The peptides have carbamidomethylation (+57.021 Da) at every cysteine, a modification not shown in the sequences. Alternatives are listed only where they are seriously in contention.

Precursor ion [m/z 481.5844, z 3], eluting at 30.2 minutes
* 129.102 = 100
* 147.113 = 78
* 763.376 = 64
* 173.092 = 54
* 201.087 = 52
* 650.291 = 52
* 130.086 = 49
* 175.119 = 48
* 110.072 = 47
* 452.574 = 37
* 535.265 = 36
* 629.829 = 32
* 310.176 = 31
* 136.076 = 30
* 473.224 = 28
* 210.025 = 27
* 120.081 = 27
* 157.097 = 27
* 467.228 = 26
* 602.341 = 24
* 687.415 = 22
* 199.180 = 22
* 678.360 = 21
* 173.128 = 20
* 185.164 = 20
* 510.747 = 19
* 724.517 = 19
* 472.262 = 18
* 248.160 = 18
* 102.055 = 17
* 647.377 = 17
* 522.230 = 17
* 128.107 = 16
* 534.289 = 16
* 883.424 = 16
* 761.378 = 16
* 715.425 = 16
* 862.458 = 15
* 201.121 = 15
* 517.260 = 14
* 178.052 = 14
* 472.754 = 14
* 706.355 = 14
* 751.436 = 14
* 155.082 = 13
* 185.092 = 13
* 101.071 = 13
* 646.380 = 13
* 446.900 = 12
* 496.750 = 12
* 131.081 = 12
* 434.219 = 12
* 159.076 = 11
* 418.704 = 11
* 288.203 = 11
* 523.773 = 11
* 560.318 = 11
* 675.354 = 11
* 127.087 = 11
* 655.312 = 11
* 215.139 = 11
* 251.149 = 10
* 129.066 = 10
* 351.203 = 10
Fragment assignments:
147.113,y1+ +K
310.176,y2+ +Y
560.318,y4+ +HI
629.829,y10++
678.360,y11++ +P
452.574,y11+++
185.092,b2+ +SP
655.312,b6+
883.424,b8+ +LD
510.747,b9++ +H
129.102,y1-H2O+
130.086,y1-NH3+
157.097,a2+
101.071,Q immonium
110.072,H immonium
136.076,Y immonium
Best match: SPARDQLDHIYK (99%)
Calculated monoisotopic mass: 1441.7314 Da
Error: -0.0 ppm
Bonds covered: 7 of 11
Neutral mass: 1441.731 Da
Order not shown by the fragments: A3-Q6, L7-D8

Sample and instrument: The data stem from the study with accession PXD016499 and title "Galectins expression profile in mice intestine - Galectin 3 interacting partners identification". Species of origin: Mus musculus. Recorded for this sample: strain: C57BL/6; material: jejunum enterocytes. The protein sample was treated with trypsin for digestion. Fragmented using HCD.